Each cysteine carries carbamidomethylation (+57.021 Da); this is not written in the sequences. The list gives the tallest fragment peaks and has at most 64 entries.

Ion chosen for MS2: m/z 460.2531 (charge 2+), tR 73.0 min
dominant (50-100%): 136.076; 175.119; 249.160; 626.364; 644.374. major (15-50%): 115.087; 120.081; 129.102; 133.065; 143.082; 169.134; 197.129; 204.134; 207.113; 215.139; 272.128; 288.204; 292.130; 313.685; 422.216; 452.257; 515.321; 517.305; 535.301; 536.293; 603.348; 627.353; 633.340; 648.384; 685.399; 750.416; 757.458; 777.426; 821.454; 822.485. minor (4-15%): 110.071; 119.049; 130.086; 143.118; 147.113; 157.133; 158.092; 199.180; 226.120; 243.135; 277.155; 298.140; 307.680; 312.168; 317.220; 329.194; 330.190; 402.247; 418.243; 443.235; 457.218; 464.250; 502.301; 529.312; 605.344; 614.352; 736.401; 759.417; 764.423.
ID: AAELLGW(kyn)R
Assignment confidence: strong
Modifications: oxidation to kynurenine on W7 | Formula: C41H66N12O12 | Calculated mass: 918.4923 Da | Precursor error: -0.7 ppm | Bonds covered: 5 of 7 | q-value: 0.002 | Species: Mycobacterium tuberculosis | Observed mass: 918.492 Da | Order not fixed by the main ion series: G6-W7
Identified fragments: 115.087: a2+, 143.082: b2+, 158.092: y1-NH3+, 175.119: y1+, 272.128: b3+, 422.216: y3+, 535.301: y4+, 648.384: y5+, 759.417: y6-H2O+, 777.426: y6+

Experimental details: The sample was prepared from Mycobacterium tuberculosis H37Rv. The proteins were cleaved with trypsin. Data acquired on Orbitrap Eclipse.